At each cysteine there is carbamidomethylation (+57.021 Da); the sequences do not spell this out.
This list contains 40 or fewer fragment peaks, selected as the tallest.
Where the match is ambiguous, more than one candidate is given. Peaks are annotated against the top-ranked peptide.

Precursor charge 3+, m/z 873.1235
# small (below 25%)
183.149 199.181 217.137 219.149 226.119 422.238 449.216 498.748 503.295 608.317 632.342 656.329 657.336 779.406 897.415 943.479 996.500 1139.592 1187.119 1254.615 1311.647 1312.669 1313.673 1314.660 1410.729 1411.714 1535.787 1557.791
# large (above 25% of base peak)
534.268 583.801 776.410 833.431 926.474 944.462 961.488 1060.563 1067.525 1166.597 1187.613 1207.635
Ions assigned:
217.137: a2
226.119: PQ internal
422.238: y3
608.317: y4
656.329: b11++
776.410: y6
779.406: b13++
833.431: y7
944.462: y8-NH3
961.488: y8
996.500: b18-H2O++
1060.563: y9
1187.119: y20++
1187.613: y20++ 13C
1207.635: y10
1311.647: b11
1410.729: b12
1557.791: b13
Peptide candidates:
1. LMPQDWDRVVAVFVQGPAWQFK (confidence 90%)
Mods: none
Formula: C124H181N31O30S
Error: +6.7 ppm
Matched intensity: 56%
Source protein: Parafibromin (CDC73, Q6P1J9)
Taxon: Homo sapiens

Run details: Species of origin: Homo sapiens. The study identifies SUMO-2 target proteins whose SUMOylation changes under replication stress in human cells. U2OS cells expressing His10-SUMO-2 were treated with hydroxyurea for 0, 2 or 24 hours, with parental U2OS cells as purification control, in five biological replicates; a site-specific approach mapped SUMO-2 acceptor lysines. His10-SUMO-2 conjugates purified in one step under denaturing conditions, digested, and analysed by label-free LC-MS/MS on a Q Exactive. Sample conditions: strain: U2OS; treatment: hydroxyurea; time: 24 h; extract: His10-SUMO-2 conjugate purification (denaturing). Digestion protease: trypsin. Fragmented by HCD.